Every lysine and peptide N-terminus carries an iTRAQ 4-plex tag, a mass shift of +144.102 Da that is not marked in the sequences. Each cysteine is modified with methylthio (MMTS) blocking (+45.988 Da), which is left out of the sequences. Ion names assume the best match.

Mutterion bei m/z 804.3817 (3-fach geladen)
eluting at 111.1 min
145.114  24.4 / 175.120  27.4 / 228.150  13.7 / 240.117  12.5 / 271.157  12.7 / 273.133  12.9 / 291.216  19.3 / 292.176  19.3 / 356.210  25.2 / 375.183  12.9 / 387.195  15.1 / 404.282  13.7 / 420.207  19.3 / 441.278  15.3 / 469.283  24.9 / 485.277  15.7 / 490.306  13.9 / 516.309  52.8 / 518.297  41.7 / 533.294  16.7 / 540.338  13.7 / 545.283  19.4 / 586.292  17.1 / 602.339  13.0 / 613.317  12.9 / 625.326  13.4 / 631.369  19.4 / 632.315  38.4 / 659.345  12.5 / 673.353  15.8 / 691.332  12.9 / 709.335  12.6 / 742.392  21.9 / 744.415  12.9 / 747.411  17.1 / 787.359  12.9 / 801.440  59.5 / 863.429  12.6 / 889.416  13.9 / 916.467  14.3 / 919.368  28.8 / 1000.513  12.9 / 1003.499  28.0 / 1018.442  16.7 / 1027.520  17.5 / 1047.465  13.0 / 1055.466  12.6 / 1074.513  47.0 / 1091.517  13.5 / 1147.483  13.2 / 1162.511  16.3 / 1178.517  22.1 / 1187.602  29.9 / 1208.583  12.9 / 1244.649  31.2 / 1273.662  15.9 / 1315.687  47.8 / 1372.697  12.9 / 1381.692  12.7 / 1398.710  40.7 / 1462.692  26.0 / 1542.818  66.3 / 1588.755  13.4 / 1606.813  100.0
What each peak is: 175.12 = y1+; 545.28 = y5+; 632.32 = y6+; 1018.44 = y10+; 1162.51 = y12+; 490.31 = a3+
Putative IDs:
- YPLIDGQGNFGSVDGDSPAAMR, probability 60%
- another sequence or form, probability 40%

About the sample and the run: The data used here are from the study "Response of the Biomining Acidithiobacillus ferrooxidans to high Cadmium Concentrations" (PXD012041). The sample comes from Acidithiobacillus ferrooxidans ATCC 53993. Recorded for this sample: strain: ATCC 53993; material: cells; itraq mix: control (114), adapted to 100 mM CdSO4 (115), 60 min shock in 75 mM CdSO4 (116). Protease used: trypsin. The measurements were made on TripleTOF 5600.